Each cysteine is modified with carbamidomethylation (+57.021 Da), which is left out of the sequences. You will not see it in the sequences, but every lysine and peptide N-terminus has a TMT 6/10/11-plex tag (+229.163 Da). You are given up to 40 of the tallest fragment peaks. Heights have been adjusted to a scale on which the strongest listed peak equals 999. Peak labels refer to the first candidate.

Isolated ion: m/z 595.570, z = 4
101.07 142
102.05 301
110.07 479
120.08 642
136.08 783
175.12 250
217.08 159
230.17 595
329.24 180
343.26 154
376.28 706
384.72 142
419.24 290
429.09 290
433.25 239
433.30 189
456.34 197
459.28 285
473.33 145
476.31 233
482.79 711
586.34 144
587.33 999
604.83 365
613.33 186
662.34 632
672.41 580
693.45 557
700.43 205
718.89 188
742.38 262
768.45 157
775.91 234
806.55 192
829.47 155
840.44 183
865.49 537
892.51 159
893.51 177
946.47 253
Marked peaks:
y1	376.28
y6^2	482.79
y8^2	604.83
y9^2	662.34
b3	459.28
b4	587.33
imm(Q)	101.07
imm(E)	102.05
imm(F)	120.08
intact tag	230.17
Putative IDs:
* AGTQIENIDEDFRDGLK (99%)
Elemental formula: C97[13C]8H169N25[15N]2O35
Monoisotopic mass: 2378.2483 Da
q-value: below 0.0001
Protein match: Alpha-actinin-4 (Actn4, Q9QXQ0)
Location: 67-83
Organism: Rattus norvegicus
Measured neutral mass: 2378.251 Da
Order taken from the database: A1-T3, I5-I8, E10-D11, F12-L16

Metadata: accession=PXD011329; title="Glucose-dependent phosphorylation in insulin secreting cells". The material is from Rattus norvegicus. Recorded for this sample: strain: INS-1E; material: cell lysate; medium: Krebs-Ringer bicarbonate HEPES buffer; multiplexed conditions: high glucose 16.7 mM and low glucose 2.5 mM at 5, 30 and 60 min. Protein digestion was performed with trypsin. Note that the instrument was LTQ Orbitrap Elite.